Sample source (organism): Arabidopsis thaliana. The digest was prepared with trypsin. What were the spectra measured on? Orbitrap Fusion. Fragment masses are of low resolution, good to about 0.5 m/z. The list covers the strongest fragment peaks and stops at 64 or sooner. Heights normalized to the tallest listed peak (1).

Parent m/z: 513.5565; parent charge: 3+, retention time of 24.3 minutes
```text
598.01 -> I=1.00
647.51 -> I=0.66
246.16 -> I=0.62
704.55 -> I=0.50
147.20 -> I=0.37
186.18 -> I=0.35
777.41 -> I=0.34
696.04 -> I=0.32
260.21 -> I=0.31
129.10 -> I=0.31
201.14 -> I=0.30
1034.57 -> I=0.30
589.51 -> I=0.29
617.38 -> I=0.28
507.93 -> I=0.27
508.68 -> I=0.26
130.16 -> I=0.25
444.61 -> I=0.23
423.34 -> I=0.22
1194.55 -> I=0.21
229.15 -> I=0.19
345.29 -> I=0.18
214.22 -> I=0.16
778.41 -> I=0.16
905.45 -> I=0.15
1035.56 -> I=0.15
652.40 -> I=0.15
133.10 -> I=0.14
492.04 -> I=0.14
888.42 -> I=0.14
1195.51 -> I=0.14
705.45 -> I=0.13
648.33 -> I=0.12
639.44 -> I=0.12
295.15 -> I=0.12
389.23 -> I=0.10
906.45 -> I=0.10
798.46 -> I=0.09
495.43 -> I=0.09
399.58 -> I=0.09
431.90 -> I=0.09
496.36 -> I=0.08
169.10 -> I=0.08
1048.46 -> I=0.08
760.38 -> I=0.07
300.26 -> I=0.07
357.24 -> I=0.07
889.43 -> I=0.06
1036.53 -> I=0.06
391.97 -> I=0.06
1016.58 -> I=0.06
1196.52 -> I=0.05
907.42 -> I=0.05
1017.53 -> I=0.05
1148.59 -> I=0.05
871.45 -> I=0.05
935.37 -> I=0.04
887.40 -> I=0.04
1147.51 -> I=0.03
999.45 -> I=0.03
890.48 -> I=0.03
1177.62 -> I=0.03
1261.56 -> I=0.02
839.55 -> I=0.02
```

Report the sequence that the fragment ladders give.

The uncharged mass of the precursor at m/z 513.5565 (3+) is 1537.648 Da.

Reading the y ions from the C-terminus, with water plus a proton (19.018) as the start:
y1 147.20: +128.18 = K/Q
y2 260.21: +113.01 = L/I
y3 423.34: +163.13 = Y
y5 617.38: +194.04 = possibly G + H, or P + P
y6 777.41: +160.03 = C(+57.02)
y7 905.45: +128.04 = K/Q
y8 1034.57: +129.12 = E
y9 1194.55: +159.98 = C(+57.02)
MH+ - last y ion: 344.10 = an unread stretch

b ladder as read from the N-terminus, with a proton (1.007) as the base:
b2 246.16: +245.15 = possibly M + N
b3 345.29: +99.13 = V

These steps get as far as (245.15 Da)VC(cam)E(K/Q)C(cam)(194.04 Da)YL(K/Q), leaving the gaps open. Read L as L or I.

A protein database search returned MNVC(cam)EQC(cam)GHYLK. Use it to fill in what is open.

MN accounts for the 245.15 gap (calc. 245.083).
GH accounts for the 194.04 gap (calc. 194.080).
Total: 1537.648 Da calculated, 1537.648 Da from the precursor.

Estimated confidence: very high
Labelled peaks:
ion	m/z
y1-H2O	129.10
y1	147.20
b2-NH3	229.15
b2	246.16
y2	260.21
b3	345.29
y6²⁺	389.23
y3	423.34
y10³⁺	431.90
precursor-H2O³⁺	507.93
y9²⁺	598.01
y5	617.38
y10²⁺	647.51
y11²⁺	704.55
y6-NH3	760.38
y6	777.41
y6 13C	778.41
y7-NH3	888.42
y7-NH3 13C	889.43
y7	905.45
y7 13C	906.45
y8-H2O	1016.58
y8	1034.57
y8 13C	1035.56
y9-NH3	1177.62
y9	1194.55
y9 13C	1195.51
b10-H2O	1261.56